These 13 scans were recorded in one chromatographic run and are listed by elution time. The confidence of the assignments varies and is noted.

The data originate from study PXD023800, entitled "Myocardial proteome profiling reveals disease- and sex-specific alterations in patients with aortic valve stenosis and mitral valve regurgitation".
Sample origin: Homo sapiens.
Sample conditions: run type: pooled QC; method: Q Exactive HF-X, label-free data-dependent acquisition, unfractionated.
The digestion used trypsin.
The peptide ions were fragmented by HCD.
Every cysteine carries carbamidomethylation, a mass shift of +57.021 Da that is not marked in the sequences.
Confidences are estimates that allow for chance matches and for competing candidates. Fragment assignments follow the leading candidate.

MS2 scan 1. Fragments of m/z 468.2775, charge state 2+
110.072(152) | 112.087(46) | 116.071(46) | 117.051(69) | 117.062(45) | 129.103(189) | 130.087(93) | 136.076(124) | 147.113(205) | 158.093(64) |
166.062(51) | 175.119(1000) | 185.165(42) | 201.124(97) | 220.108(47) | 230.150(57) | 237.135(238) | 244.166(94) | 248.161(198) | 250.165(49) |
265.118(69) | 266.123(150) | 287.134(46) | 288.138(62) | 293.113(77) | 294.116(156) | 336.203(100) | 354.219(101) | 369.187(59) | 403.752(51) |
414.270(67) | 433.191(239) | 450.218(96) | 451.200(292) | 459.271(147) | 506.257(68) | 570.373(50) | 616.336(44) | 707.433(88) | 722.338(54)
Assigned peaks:
- 110.072: immonium H
- 112.087: immonium R-NH3
- 129.103: y1-H2O
- 130.087: y1-NH3
- 147.113: y1
- 201.124: a2
- 354.219: y6²⁺
- 403.752: y7²⁺
- 414.270: y4
- 459.271: p-H2O²⁺
- 570.373: y5
- 707.433: y6
Best candidate: EVHRPGLK (very strong)
Precursor mass error: +6.0 ppm | Bonds covered: 5 of 7

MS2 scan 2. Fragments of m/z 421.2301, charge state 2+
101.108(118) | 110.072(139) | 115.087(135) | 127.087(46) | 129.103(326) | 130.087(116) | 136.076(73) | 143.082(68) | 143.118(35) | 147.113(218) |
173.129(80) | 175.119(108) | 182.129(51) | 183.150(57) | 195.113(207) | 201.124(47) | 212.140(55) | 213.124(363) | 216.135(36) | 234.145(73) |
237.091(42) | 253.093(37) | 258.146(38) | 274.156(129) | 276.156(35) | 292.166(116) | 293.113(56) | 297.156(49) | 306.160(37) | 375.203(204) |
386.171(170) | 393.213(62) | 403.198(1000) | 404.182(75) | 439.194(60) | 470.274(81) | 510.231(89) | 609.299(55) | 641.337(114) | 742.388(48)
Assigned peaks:
- 173.129: a2
- 175.119: y1
- 201.124: b2
- 258.146: b3
- 470.274: y4
- 641.337: y6
- 742.388: y7
Best candidate: VTGNPTPR (strong)
Precursor mass error: +0.3 ppm | Bonds covered: 5 of 7

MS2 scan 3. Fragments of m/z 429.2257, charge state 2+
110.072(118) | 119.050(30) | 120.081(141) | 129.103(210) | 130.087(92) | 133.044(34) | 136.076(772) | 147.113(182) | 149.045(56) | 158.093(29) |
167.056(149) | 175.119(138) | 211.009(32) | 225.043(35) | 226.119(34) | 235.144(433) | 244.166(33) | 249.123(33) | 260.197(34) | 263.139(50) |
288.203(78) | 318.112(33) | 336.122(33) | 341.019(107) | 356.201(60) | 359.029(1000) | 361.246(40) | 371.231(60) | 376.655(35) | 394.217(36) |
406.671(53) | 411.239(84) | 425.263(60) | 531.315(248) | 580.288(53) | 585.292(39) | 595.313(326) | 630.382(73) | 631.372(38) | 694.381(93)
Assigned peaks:
- 129.103: y1-H2O
- 130.087: y1-NH3
- 136.076: immonium Y
- 147.113: y1
- 235.144: a2
- 260.197: y2
- 263.139: b2
- 318.112: int(SM[+15.9949]T-H2O)
- 336.122: int(SM[+15.9949]T)
- 361.246: y3
- 531.315: y5-CH4SO
- 595.313: y5
- 630.382: y6-CH4SO
- 694.381: y6
Best candidate: YVSM[+15.9949]TIK (very strong)
Precursor mass error: +0.5 ppm | Bonds covered: 5 of 6

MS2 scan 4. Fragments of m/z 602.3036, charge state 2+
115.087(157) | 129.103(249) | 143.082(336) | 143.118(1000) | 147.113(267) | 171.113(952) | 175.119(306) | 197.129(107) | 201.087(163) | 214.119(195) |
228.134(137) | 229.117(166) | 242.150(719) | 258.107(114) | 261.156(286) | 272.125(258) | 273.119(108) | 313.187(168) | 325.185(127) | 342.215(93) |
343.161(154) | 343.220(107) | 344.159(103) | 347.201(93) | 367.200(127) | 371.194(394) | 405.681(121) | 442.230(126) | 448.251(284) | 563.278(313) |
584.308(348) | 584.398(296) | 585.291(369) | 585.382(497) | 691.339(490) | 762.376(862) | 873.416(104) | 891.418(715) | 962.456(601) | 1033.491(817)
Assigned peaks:
- 115.087: int(AA-CO)
- 143.082: int(AA)
- 143.118: a2
- 171.113: b2
- 175.119: y1
- 201.087: int(AE)
- 242.150: b3
- 272.125: int(AAE)
- 313.187: b4
- 343.161: int(AAEA)
- 347.201: y3
- 371.194: int(VAAE)
- 442.230: b5
- 448.251: y4
- 563.278: y5
- 691.339: y6
- 762.376: y7
- 891.418: y8
- 962.456: y9
- 1033.491: y10
Best candidate: AVAAEAQDTATR (very strong)
Precursor mass error: +2.9 ppm | Bonds covered: 9 of 11

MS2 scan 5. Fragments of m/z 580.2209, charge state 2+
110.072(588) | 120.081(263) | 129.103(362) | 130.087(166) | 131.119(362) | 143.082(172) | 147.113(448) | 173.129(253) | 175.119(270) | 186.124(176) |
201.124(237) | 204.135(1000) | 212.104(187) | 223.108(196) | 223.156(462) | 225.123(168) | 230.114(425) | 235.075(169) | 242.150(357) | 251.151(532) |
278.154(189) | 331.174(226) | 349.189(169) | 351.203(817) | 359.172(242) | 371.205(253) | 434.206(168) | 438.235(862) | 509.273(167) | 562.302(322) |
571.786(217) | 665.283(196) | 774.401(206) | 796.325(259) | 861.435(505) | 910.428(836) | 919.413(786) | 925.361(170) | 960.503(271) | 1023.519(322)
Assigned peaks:
- 129.103: y1-H2O
- 130.087: y1-NH3
- 147.113: y1
- 235.075: b2
- 278.154: y2
- 665.283: y5
- 796.325: y6
- 925.361: y7
Best candidate: M[+15.9949]SEMEEEMK (strong)
Precursor mass error: +2.5 ppm | Bonds covered: 5 of 8

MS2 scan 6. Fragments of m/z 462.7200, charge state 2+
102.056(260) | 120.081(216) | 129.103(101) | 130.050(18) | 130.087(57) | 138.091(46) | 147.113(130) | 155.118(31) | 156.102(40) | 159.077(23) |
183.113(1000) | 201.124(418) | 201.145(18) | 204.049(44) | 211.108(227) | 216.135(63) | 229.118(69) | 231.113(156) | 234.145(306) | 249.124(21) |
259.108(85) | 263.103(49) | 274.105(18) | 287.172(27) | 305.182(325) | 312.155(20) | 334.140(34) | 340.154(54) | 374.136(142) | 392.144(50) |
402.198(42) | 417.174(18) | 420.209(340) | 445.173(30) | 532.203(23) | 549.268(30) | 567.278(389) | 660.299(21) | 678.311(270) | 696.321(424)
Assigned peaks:
- 102.056: a1
- 120.081: immonium F
- 129.103: y1-H2O
- 130.087: y1-NH3
- 147.113: y1
- 159.077: int(AS)
- 201.124: a2
- 211.108: b2-H2O
- 216.135: y2-H2O
- 229.118: b2
- 234.145: y2
- 263.103: int(FD)
- 274.105: int(DAS)
- 287.172: y3-H2O
- 305.182: y3
- 334.140: int(FDA)
- 340.154: b3-H2O
- 374.136: int(EFD-H2O)
- 392.144: int(EFD)
- 402.198: y4-H2O
- 420.209: y4
- 549.268: y5-H2O
- 567.278: y5
- 678.311: y6-H2O
- 696.321: y6
Best candidate: EVEFDASK (very strong)
Precursor mass error: +2.0 ppm | Bonds covered: 6 of 7

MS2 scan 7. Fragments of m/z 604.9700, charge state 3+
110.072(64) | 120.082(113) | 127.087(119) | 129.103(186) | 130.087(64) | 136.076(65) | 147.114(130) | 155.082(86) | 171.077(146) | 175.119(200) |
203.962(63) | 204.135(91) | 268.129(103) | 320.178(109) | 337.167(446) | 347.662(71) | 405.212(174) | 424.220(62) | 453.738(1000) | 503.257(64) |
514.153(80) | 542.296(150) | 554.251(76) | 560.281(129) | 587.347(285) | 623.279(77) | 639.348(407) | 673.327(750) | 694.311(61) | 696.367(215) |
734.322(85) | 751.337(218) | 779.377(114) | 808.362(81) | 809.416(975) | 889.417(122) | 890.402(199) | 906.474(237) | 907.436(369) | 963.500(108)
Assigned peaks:
- 136.076: immonium Y
- 175.119: y1
- 963.500: b8
Best candidate: YDNLSRTIM[+15.9949]ASIQER (weak)

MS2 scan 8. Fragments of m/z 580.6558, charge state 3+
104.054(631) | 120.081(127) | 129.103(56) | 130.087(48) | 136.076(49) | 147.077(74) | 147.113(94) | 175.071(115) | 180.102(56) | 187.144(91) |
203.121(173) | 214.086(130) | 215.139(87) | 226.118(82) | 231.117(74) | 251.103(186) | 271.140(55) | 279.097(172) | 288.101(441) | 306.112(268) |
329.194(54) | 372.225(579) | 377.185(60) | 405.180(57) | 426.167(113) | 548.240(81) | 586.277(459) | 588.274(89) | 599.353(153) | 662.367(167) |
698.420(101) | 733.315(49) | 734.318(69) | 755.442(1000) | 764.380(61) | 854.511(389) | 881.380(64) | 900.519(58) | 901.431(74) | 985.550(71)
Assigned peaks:
- 129.103: y1-H2O
- 130.087: y1-NH3
- 147.113: y1
- 187.144: a2
- 215.139: b2
- 662.367: y13²⁺
- 764.380: y8
- 901.431: y9
Best candidate: ITTTPIVLHSASSGVEK (strong)
Precursor mass error: -0.5 ppm | Bonds covered: 5 of 16
Likely interfering peptide: DYFM[+15.9949]PCPGR [z=2] - b2 279.097, y3 329.194, b3 426.167, y5 586.277, y6 733.315

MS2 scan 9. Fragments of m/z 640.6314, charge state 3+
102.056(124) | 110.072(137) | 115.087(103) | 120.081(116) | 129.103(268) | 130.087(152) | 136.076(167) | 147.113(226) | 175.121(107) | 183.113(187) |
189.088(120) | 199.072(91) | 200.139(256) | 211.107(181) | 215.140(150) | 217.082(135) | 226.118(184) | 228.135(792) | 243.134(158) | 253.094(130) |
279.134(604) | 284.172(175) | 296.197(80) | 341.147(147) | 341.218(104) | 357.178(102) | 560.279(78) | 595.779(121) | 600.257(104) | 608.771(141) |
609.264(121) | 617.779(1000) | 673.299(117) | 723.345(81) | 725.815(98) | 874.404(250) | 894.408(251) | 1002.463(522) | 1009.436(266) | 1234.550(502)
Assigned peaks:
- 102.056: immonium E
- 110.072: immonium H
- 120.081: immonium F
- 129.103: y1-H2O
- 130.087: y1-NH3
- 136.076: immonium Y
- 147.113: y1
- 189.088: int(ES-CO)
- 199.072: int(ES-H2O)
- 200.139: a2
- 211.107: b2-NH3
- 215.140: int(LE-CO)
- 217.082: int(ES)
- 226.118: int(PQ)
- 228.135: b2
- 243.134: int(LE)
- 284.172: y2
- 341.147: int(PQD)
- 341.218: b3
- 357.178: int(NLE)
- 560.279: y4
- 608.771: y10-H2O²⁺
- 609.264: y10-NH3²⁺
- 617.779: y10²⁺
- 673.299: y11-H2O²⁺
- 723.345: y5
- 725.815: y12²⁺
- 894.408: y7
- 1009.436: y8
- 1234.550: y10
Best candidate: INLESEPQDGNYFEHK (very strong)
Precursor mass error: +1.4 ppm | Bonds covered: 10 of 15

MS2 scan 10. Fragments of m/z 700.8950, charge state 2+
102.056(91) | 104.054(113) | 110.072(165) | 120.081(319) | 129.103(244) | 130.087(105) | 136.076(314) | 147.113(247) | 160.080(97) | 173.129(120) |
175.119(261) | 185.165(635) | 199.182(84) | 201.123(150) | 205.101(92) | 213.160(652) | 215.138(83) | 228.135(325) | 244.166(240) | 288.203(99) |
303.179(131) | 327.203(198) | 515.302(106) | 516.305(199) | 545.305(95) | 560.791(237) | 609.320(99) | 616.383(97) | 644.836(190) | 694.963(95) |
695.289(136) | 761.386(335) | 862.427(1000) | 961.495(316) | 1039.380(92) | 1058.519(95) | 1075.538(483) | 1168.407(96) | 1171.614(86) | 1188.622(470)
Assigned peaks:
- 102.056: immonium E
- 173.129: int(VT-CO)
- 175.119: y1
- 185.165: a2
- 201.123: int(VT)
- 213.160: b2
- 228.135: int(LN)
- 303.179: y2
- 327.203: int(VLN)
- 545.305: y4
- 761.386: y6
- 862.427: y7
- 961.495: y8
- 1058.519: y9-NH3
- 1075.538: y9
- 1188.622: y10
Best candidate: LVLNVTSELEQR (very strong)
Precursor mass error: +6.0 ppm | Bonds covered: 8 of 11

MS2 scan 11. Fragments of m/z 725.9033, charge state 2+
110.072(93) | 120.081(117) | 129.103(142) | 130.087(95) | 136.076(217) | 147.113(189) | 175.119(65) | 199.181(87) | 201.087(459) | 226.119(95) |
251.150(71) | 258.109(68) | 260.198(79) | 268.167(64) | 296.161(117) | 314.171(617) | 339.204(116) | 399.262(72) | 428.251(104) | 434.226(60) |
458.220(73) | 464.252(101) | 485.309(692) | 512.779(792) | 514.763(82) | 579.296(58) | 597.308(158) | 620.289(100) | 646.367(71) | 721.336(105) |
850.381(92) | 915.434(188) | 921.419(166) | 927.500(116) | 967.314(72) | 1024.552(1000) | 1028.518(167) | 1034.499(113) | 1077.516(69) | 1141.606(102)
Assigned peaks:
- 129.103: y1-H2O
- 130.087: y1-NH3
- 147.113: y1
- 201.087: b2
- 296.161: b3-H2O
- 314.171: b3
- 428.251: y4
- 464.252: y9²⁺
- 512.779: y10²⁺
- 597.308: int(PPAMTV)
- 927.500: y9
- 1024.552: y10
Best candidate: EALIPPAMTVPSPK (strong)
Precursor mass error: +1.3 ppm | Bonds covered: 6 of 13

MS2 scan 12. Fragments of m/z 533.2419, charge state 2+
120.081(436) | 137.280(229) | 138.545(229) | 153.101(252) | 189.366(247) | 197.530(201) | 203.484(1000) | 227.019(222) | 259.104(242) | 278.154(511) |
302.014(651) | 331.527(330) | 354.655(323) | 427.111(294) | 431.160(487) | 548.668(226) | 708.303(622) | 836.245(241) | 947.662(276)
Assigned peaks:
- 120.081: immonium F
- 259.104: b2
- 278.154: y2
- 354.655: y6²⁺
- 431.160: int(PMSD)
- 708.303: y6
Best candidate: [-17.0265]-QFVPMSDMK (strong)
Precursor mass error: +2.0 ppm | Bonds covered: 3 of 8

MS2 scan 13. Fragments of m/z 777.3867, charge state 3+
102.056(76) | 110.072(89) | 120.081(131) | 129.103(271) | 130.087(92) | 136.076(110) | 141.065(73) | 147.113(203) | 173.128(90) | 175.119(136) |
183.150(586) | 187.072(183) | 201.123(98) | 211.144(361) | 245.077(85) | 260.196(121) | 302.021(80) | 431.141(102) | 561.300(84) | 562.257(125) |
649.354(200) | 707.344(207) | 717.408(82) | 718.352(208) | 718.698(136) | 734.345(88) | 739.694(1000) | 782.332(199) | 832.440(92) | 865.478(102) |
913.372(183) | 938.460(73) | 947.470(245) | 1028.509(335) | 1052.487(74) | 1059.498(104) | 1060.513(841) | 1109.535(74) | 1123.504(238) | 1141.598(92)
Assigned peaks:
- 102.056: immonium E
- 129.103: y1-H2O
- 130.087: y1-NH3
- 147.113: y1
- 183.150: a2
- 211.144: b2
- 260.196: y2
- 707.344: y18³⁺
- 717.408: y6
- 739.694: y19³⁺
- 782.332: b7-H2O
- 832.440: y7
- 938.460: y16²⁺
- 947.470: y8
- 1028.509: y18-CH4SO²⁺
- 1060.513: y18²⁺
Best candidate: LPPM[+15.9949]SEELNDKIDDLSQEIK (strong)
Precursor mass error: +1.0 ppm | Bonds covered: 8 of 19